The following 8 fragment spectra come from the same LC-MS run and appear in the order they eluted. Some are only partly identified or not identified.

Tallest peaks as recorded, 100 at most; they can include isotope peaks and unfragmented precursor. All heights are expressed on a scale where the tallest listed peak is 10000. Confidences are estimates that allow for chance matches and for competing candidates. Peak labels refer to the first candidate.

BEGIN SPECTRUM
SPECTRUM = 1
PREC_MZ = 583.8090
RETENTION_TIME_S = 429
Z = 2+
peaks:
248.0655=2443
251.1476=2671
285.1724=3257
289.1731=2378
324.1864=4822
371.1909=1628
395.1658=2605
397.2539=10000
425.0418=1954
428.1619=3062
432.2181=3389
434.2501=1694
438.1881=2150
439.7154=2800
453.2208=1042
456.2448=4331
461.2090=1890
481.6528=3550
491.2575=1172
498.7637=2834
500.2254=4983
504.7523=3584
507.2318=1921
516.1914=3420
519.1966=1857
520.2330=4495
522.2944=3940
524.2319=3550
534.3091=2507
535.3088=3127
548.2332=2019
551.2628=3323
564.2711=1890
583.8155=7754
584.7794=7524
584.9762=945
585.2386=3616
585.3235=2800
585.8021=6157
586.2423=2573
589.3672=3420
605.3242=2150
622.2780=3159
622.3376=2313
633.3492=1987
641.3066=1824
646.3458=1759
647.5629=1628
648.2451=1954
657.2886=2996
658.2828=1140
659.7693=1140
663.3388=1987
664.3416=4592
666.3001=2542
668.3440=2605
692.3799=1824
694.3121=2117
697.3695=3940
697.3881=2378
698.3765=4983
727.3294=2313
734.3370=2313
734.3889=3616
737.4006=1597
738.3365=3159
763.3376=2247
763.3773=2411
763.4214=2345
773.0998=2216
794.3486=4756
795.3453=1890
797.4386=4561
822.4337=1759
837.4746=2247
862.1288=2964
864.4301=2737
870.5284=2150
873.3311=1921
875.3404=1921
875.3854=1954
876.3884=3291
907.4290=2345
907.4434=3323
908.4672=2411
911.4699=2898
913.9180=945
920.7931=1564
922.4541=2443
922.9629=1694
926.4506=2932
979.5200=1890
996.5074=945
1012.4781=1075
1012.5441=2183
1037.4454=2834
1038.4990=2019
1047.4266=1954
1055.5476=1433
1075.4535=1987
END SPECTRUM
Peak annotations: {"397.2539": "y3+", "534.3091": "y4+", "697.3695": "y5+", "996.5074": "y8+", "498.7637": "y8++", "371.1909": "b4+", "907.4434": "b8+", "908.4672": "y7-NH3+", "583.8155": "precursor++"}
Match: IGAEVYHHLK (75%)

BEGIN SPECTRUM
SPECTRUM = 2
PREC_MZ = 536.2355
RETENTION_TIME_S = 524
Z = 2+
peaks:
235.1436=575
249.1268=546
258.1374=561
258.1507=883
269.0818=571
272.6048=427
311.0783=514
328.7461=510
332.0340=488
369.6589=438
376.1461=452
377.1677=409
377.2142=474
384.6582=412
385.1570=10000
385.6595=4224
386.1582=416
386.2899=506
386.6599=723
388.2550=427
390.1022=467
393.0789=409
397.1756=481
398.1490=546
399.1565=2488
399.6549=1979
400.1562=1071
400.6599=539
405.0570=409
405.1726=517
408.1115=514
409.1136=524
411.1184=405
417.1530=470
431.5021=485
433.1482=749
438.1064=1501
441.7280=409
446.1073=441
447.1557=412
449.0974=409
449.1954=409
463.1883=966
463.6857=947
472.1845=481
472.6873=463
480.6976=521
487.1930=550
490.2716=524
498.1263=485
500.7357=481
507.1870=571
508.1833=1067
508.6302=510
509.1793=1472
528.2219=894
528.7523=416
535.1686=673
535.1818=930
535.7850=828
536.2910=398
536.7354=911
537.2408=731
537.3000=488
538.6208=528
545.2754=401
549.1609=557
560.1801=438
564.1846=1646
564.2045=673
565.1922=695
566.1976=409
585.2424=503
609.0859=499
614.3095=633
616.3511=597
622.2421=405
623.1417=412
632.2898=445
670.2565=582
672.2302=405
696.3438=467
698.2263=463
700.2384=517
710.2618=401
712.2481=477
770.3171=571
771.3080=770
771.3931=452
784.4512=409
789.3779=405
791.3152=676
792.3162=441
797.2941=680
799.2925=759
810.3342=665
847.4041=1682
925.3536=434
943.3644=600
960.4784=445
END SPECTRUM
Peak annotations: none made
Match: none found

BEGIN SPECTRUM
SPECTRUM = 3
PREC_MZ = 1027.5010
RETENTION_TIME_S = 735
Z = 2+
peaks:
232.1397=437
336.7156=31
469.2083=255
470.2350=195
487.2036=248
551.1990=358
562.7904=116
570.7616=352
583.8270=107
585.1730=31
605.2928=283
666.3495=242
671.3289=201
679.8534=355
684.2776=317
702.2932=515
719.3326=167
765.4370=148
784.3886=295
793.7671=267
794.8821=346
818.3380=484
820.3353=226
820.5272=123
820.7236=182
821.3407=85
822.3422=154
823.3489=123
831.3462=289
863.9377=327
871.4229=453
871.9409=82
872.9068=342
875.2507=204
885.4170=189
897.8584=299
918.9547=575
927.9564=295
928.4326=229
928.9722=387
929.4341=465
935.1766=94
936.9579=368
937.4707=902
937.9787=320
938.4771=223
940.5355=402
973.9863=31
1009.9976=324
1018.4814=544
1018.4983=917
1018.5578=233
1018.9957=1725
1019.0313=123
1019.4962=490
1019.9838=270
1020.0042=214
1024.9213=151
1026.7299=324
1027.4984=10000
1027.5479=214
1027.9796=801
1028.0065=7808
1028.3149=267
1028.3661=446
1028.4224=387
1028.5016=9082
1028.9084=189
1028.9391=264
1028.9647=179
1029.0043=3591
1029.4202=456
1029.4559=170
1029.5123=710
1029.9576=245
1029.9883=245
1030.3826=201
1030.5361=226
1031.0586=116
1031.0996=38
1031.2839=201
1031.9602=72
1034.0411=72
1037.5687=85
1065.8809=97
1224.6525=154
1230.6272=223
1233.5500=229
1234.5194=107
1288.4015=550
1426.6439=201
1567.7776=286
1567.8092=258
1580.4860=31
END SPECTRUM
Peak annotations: none made
Match: none found

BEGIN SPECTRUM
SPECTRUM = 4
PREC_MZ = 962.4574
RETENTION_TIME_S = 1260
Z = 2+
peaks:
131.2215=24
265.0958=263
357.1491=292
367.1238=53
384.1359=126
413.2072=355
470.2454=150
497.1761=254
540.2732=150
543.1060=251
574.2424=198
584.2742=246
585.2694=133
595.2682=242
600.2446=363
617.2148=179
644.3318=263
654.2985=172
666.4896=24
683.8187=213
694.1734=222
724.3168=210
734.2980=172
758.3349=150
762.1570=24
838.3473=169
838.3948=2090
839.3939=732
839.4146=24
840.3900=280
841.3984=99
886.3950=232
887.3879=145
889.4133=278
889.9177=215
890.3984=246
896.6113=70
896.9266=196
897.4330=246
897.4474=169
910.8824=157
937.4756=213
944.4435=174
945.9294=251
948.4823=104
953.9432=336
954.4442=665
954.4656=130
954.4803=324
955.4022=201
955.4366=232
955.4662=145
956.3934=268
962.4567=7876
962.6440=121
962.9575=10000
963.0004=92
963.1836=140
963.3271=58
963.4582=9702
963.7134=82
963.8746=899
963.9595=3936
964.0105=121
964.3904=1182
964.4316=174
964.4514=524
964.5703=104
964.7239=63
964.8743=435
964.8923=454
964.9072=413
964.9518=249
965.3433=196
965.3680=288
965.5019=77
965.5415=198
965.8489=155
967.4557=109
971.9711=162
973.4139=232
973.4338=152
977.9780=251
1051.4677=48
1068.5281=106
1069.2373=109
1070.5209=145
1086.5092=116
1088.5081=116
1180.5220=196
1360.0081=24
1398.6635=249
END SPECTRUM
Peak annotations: none made
Match: no reliable match

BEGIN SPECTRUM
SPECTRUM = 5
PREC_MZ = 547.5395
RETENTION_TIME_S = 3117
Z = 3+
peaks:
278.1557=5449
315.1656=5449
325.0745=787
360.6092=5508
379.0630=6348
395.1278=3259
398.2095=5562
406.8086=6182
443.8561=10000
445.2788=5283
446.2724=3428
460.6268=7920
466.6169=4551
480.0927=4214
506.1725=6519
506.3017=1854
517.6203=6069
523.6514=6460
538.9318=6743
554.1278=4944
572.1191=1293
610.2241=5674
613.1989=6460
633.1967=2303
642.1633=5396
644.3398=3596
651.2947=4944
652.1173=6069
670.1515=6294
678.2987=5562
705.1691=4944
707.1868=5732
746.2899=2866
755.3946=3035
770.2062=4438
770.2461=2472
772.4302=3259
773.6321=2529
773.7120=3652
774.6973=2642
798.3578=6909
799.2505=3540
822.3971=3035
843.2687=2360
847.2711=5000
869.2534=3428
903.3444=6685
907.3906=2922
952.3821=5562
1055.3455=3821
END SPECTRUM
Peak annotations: none made
Match: unassigned

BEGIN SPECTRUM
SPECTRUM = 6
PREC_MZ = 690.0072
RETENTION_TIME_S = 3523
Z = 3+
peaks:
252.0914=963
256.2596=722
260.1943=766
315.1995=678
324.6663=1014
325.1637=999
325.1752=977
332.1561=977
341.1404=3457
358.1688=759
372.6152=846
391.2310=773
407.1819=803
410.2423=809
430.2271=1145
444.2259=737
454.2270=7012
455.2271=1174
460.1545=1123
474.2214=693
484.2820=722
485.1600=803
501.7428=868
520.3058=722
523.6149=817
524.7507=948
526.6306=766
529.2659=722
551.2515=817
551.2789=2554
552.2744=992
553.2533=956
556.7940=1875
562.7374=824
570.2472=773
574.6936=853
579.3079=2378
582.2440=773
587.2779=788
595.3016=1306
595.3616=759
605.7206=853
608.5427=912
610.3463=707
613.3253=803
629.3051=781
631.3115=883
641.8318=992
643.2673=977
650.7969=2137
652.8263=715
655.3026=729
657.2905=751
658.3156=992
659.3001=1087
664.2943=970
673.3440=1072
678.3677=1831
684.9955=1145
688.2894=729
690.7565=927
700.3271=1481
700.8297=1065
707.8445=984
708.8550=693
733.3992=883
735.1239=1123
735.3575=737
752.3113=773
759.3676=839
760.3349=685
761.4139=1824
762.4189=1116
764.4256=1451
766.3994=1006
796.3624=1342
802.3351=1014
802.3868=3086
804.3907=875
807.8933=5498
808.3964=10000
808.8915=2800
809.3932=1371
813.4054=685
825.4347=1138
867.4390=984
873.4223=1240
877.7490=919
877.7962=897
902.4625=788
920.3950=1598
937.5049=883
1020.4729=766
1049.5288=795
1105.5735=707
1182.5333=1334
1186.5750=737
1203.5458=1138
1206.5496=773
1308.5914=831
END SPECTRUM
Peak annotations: none made
Match: no confident match

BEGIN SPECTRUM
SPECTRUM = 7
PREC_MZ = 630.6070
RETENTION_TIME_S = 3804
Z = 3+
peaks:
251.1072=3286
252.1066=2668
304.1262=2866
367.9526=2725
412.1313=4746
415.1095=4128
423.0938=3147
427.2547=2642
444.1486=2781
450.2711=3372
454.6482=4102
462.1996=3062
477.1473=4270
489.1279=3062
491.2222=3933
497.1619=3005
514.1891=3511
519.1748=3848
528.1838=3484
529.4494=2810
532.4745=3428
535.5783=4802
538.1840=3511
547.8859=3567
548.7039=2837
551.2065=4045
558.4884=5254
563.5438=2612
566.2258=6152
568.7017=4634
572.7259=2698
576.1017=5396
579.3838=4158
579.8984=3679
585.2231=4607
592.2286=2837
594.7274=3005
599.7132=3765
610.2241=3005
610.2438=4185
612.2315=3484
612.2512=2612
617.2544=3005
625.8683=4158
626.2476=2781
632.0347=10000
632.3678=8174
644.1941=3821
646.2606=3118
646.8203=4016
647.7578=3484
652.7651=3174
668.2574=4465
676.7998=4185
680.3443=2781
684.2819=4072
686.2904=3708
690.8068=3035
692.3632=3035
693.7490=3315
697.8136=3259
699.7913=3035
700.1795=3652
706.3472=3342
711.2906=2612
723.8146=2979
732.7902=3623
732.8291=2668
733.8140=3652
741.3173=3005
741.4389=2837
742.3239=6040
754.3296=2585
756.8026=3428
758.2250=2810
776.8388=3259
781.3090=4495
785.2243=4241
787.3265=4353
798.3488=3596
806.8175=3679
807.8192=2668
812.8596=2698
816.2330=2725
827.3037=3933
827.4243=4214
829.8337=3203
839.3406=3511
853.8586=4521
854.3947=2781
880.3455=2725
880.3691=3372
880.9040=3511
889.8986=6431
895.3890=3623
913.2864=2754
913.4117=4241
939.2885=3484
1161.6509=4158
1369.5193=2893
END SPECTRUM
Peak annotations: none made
Match: unidentified

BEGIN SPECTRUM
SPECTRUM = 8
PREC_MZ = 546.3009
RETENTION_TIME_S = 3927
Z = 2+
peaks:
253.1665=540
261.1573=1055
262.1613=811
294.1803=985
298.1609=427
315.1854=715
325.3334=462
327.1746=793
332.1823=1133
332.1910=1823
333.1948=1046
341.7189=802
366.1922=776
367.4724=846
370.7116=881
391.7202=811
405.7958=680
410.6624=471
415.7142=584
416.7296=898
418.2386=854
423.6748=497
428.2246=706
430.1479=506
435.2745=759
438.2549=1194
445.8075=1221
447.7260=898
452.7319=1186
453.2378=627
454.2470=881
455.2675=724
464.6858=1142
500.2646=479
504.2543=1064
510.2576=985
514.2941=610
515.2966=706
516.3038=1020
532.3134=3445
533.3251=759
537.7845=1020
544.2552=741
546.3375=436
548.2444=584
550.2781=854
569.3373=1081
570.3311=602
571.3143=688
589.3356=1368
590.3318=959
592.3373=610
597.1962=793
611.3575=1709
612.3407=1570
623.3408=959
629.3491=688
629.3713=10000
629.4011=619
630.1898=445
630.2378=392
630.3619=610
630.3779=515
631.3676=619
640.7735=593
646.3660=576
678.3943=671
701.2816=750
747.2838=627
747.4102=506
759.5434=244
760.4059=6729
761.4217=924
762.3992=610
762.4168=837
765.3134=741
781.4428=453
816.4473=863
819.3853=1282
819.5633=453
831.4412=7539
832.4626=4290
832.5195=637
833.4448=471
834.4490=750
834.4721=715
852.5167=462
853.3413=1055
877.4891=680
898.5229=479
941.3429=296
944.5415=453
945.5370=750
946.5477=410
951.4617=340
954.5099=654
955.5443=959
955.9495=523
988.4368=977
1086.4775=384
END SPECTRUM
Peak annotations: {"435.2745": "y3+", "532.3134": "y4+", "629.3713": "y5+", "315.1854": "y5++", "760.4059": "y6+", "831.4412": "y7+", "944.5415": "y8+", "261.1573": "b2+", "332.1910": "b3+", "418.2386": "y3-NH3+", "515.2966": "y4-NH3+", "612.3407": "y5-NH3+", "537.7845": "precursor-NH3++"}
Match: FLAMPPFLR (85%)

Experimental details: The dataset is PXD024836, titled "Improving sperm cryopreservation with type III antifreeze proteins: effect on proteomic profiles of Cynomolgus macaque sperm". Experimental condition: organism: Macaca fascicularis; material: sperm. The proteins underwent trypsin digestion. The measurements were made on timsTOF Pro.